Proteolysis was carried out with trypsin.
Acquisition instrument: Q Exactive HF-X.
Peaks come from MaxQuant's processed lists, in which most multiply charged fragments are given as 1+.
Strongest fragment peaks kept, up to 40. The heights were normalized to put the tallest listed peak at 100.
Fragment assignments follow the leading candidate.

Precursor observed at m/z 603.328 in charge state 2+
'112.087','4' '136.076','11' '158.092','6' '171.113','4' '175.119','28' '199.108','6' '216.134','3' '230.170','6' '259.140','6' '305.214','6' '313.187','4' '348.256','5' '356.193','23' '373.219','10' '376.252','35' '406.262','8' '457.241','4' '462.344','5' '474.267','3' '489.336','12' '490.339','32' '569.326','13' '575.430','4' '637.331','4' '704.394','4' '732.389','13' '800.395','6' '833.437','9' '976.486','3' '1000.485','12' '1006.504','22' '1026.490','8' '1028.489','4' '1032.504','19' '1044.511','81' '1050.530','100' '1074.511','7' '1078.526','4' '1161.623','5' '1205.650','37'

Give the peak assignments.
{"112.09": "immonium R-NH3", "136.08": "immonium Y", "158.09": "y1-NH3", "175.12": "y1", "259.14": "y2-NH3", "305.21": "tag ion", "356.19": "y3-NH3", "373.22": "y3", "406.26": "b1", "457.24": "y4-NH3", "474.27": "y4", "569.33": "b2", "637.33": "y5", "704.39": "a3", "732.39": "b3", "800.40": "y6", "833.44": "b4", "1205.65": "precursor"}

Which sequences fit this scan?
1. (tmtpro)-TYYTPTR: high

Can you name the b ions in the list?
b1, b2, b3 and b4.

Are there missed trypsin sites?
It has none.

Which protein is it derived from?
Ly-6/neurotoxin-like protein 1 (LYNX1, P0DP58), residues 51 to 57.

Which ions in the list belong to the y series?
y1, y3, y4, y5 and y6.